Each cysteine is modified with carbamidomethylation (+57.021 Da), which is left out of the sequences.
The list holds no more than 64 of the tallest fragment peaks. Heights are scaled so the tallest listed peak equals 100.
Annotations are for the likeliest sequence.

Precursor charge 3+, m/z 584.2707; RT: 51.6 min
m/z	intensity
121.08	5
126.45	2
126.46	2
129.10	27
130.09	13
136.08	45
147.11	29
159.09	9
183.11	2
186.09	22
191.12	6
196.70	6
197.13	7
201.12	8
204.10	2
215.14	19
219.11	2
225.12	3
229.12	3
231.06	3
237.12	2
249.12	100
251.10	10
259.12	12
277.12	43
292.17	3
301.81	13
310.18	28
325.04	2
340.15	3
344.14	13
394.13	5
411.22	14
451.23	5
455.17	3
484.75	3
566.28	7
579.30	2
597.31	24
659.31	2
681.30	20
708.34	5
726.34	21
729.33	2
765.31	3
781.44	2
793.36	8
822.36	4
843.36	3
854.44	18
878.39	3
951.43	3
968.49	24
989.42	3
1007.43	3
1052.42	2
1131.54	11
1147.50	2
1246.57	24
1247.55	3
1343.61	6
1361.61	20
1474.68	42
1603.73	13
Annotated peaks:
- y1 +K, 147.11
- y2 +Y, 310.18
- y3 +T, 411.22
- y4 +W, 597.31
- y5 +E, 726.34
- y6 +K, 854.44
- y7 +N, 968.49
- y7^2+, 484.75
- y8 +Y, 1131.54
- y8^2+, 566.28
- y9 +D, 1246.57
- y10 +D, 1361.61
- y10^2+, 681.30
- y11 +I, 1474.68
- y12 +E, 1603.73
- b2 +FE, 277.12
- y1-H2O, 129.10
- y1-NH3, 130.09
- y2-H2O, 292.17
- y4-H2O, 579.30
- y5-H2O, 708.34
- y10-H2O, 1343.61
- y11-NH3^2+, 729.33
- y12-H2O^2+, 793.36
- b6-H2O, 765.31
- b8-H2O, 1007.43
- a2, 249.12
- int ID-CO, 201.12
- int ID, 229.12
- int DD, 231.06
- int IDD, 344.14
- int DDY, 394.13
- Imm-Y, 136.08
- Imm-W, 159.09
First choice: FEIDDYNKEWTYK
Estimated probability: 0.99
Mods: none; Calculated monoisotopic mass: 1749.7886 Da; Bonds covered: 12 of 12; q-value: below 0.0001; Source protein: S-adenosyl-L-methionine-dependent methyltransferase (SMACR_09840, A0A8S8Z961); Protein positions: 148-160; Residues whose order the peaks leave open: none

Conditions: Species: Sordaria macrospora. Experimental condition: strain: R19027 (wild type); genotype: wild type; genome: PRJNA391581; material: mycelium; time: 7 days; medium: BMM liquid medium; method: trypsin digestion, pH 8. Protease: trypsin.